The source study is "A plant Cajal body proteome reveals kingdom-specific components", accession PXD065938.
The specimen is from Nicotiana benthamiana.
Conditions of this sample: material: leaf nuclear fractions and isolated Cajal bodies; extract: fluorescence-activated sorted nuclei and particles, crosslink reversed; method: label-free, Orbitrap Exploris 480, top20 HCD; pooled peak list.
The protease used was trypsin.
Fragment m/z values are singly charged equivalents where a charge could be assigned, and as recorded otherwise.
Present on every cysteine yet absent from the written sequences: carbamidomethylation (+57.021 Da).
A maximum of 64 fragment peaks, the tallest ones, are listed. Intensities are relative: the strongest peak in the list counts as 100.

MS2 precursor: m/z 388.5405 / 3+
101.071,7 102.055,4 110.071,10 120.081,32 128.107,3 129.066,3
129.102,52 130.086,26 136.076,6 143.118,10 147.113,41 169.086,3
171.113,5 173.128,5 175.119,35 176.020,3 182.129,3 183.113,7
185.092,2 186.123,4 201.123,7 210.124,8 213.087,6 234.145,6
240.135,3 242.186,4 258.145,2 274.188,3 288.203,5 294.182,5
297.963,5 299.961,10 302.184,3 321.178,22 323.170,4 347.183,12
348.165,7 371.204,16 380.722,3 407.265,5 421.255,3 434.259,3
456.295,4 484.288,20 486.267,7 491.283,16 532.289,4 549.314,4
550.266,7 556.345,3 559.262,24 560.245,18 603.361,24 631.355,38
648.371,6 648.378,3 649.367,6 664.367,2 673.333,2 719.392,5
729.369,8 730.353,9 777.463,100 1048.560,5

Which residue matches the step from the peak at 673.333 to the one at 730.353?
The interval measures 57.020 and matches glycine (G), residue mass 57.021.

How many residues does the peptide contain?
The peptide is 11 residues long.

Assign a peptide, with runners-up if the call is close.
[Gln->pyro-Glu]-QVHPDIGISSK
ID confidence: 0.99

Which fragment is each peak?
y_1	147.113
y_2	234.145
y_3	321.178
y_4	434.259
y_5	491.283
y_7	719.392
b_3	348.165
b_5	560.245
b_6	673.333
b_7	730.353
y_1-H2O	129.102
y_1-NH3	130.086
a_2	183.113
internal GIS-H2O	240.135
internal GIS	258.145
Q immonium	101.071
H immonium	110.071